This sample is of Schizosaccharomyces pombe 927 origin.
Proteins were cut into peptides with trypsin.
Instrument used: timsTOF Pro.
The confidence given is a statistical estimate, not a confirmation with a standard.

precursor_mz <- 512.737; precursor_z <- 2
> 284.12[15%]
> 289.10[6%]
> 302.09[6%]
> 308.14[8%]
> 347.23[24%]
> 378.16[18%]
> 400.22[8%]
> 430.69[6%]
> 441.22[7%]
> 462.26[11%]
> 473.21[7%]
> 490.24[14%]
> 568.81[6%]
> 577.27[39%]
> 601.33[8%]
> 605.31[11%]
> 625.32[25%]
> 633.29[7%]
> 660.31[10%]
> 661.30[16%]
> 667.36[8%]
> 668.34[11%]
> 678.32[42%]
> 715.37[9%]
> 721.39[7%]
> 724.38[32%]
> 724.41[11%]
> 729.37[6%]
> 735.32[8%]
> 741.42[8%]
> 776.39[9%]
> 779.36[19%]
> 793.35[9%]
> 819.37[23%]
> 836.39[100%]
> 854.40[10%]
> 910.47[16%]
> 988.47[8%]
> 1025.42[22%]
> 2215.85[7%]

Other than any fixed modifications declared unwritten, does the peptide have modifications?
No, none.

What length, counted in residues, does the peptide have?
Residue count: 9.

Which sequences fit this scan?
  STGTTSWER, 99%

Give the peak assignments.
y3-NH3 at 473.21, y3 at 490.24, y4 at 577.27, y5-H2O at 660.31, y5-NH3 at 661.30, y5 at 678.32, y6 at 779.36, y7-NH3 at 819.37, y7 at 836.39

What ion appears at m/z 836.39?
m/z 836.39 is y7: the last 7 residues (GTTSWER), charge 1+.

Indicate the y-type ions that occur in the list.
y3, y4, y5, y6 and y7.

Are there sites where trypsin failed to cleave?
Zero.

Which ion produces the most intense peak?
What appears at m/z 836.39 is y7, namely the last 7 residues (GTTSWER), charge 1+.